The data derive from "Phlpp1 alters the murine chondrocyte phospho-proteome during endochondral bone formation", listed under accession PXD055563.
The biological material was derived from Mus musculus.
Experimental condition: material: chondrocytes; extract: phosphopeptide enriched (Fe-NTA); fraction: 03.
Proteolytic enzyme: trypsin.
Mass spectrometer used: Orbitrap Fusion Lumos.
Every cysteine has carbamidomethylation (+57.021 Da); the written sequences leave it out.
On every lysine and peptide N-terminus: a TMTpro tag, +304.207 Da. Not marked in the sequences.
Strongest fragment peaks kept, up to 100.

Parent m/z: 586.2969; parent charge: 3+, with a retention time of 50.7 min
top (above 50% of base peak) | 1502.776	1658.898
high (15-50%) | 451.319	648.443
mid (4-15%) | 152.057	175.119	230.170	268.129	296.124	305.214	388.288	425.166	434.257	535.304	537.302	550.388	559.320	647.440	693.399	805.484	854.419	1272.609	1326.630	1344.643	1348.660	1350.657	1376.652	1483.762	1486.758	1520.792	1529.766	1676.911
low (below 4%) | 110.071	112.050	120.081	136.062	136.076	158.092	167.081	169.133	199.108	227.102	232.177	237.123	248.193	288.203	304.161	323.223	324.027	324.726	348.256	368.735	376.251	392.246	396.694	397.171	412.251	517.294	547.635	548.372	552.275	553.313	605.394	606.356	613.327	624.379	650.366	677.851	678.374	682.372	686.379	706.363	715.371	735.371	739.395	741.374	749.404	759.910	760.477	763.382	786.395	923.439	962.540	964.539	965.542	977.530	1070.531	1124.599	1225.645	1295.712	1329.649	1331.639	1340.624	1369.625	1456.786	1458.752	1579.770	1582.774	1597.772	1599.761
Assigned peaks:
y_1: 175.119
y_2: 304.161
y_3^2: 368.735
b_1: 434.257
b_2: 535.304
b_3: 682.372
b_4: 739.395
b_5: 854.419
b_8: 1582.774
y_1-NH3: 158.092
y_4-H3PO4: 805.484
y_6-H3PO4: 977.530
y_7-H3PO4: 1124.599
y_8-H3PO4: 1225.645
y_8-H3PO4^2: 613.327
b_2-H2O: 517.294
b_6-H3PO4: 923.439
b_7-H3PO4^2: 678.374
imm(F): 120.081
cleaved tag: 305.214
Possible sequences: {"ETFGDS[Phospho]KER": "highly likely, 90%"}
PTMs: phosphorylation on S6
Calculated monoisotopic mass: 1755.8690 Da
Precursor error: -0.1 ppm
Cleavages seen: 8 of 8
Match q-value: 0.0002
Protein's organism: Mus musculus
Neutral mass: 1755.869 Da